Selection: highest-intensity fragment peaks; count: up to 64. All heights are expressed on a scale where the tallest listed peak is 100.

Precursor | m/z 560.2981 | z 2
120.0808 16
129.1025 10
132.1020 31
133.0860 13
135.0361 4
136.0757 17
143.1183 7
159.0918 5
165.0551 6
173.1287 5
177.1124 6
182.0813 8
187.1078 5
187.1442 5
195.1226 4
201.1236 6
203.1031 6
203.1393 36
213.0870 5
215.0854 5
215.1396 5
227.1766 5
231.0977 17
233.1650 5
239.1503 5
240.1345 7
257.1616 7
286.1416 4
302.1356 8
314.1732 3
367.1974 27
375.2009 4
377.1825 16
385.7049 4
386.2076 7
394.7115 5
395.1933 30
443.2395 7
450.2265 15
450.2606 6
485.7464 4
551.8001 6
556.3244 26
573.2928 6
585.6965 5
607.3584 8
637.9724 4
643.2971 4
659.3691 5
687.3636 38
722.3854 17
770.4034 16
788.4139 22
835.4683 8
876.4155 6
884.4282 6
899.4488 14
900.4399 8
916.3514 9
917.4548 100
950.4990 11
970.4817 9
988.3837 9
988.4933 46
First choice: KQWLMTEAL - firm
PTMs: none
Chemical formula: C51H82N12O14S
Calculated mass: 1118.5794 Da
Cleavages seen: 7 of 8
Order not fixed by the main ion series: K1-Q2
Peak assignments:
m/z 132.1020: y1
m/z 203.1393: y2
m/z 257.1616: b2
m/z 443.2395: b3
m/z 556.3244: b4
m/z 687.3636: b5
m/z 788.4139: b6
m/z 394.7115: b6^2
m/z 917.4548: b7
m/z 988.4933: b8
m/z 314.1732: y3-H2O
m/z 239.1503: b2-H2O
m/z 240.1345: b2-NH3
m/z 770.4034: b6-H2O
m/z 385.7049: b6-H2O^2
m/z 899.4488: b7-H2O
m/z 450.2265: b7-H2O^2
m/z 970.4817: b8-H2O
m/z 485.7464: b8-H2O^2
m/z 659.3691: a5
m/z 203.1031: internal-TE-CO
m/z 213.0870: internal-TE-H2O
m/z 231.0977: internal-TE
m/z 302.1356: internal-TEA
m/z 159.0918: imm(W)

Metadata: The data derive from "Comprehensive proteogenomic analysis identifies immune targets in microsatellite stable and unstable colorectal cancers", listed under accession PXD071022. Sample source (organism): Homo sapiens. Sample details: material: primary tumor tissue (colon); clinical group: colorectal adenocarcinoma; extract: HLA class I peptides (W6/32 immunoprecipitation). The peptides were measured without protease digestion. MS used: Orbitrap Ascend.